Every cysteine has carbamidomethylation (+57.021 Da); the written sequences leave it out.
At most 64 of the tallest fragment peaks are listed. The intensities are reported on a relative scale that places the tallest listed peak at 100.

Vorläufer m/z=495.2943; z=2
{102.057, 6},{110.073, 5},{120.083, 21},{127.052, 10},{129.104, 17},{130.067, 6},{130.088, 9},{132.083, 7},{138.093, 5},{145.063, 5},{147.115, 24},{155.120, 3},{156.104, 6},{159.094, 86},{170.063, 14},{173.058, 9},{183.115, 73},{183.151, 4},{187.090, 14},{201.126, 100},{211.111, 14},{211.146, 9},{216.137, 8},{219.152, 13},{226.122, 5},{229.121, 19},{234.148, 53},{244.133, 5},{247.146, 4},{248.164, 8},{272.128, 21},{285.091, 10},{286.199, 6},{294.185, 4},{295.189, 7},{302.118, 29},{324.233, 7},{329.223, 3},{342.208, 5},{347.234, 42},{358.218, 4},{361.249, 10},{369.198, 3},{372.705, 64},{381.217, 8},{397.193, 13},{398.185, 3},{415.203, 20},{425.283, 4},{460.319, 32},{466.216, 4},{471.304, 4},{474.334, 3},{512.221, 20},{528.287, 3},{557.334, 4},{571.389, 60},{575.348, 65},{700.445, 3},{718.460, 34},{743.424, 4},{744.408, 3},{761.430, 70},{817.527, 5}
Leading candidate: GDVFPLLTK, firm, 99%
Modified residues: none; Formula: C47H76N10O13; Calculated monoisotopic mass: 988.5593 Da; Error: +14.9 ppm; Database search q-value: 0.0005; Observed mass: 988.574 Da
Assignments:
{102.057, 6} = none,{110.073, 5} = none,{120.083, 21} = imm. F,{127.052, 10} = none,{129.104, 17} = y1-H2O,{130.067, 6} = none,{130.088, 9} = y1-NH3,{132.083, 7} = none,{138.093, 5} = none,{145.063, 5} = a2,{147.115, 24} = y1,{155.120, 3} = none,{156.104, 6} = none,{159.094, 86} = none,{170.063, 14} = none,{173.058, 9} = b2,{183.115, 73} = none,{183.151, 4} = none,{187.090, 14} = none,{201.126, 100} = none,{211.111, 14} = none,{211.146, 9} = none,{216.137, 8} = none,{219.152, 13} = none,{226.122, 5} = none,{229.121, 19} = none,{234.148, 53} = none,{244.133, 5} = a3,{247.146, 4} = none,{248.164, 8} = y2,{272.128, 21} = b3,{285.091, 10} = none,{286.199, 6} = y5^2,{294.185, 4} = none,{295.189, 7} = none,{302.118, 29} = none,{324.233, 7} = none,{329.223, 3} = none,{342.208, 5} = none,{347.234, 42} = none,{358.218, 4} = none,{361.249, 10} = y3,{369.198, 3} = none,{372.705, 64} = none,{381.217, 8} = none,{397.193, 13} = none,{398.185, 3} = none,{415.203, 20} = none,{425.283, 4} = none,{460.319, 32} = none,{466.216, 4} = none,{471.304, 4} = none,{474.334, 3} = y4,{512.221, 20} = none,{528.287, 3} = none,{557.334, 4} = none,{571.389, 60} = y5,{575.348, 65} = none,{700.445, 3} = y6-H2O,{718.460, 34} = y6,{743.424, 4} = none,{744.408, 3} = none,{761.430, 70} = none,{817.527, 5} = y7
Probably co-isolated: EVWDILSK, 2+, precursor 495.28. Ions: b2 at 229.121, y2 at 234.148, y3 at 347.234, b3 at 415.203, y4 at 460.319, y5 at 575.348, y6 at 761.430

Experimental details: Recorded for this sample: material: bacterial cells; medium: meat simulation medium; time: exponential growth phase. Protein digestion was performed with trypsin. Peptides were fragmented with HCD and the spectra were recorded on Q Exactive HF-X.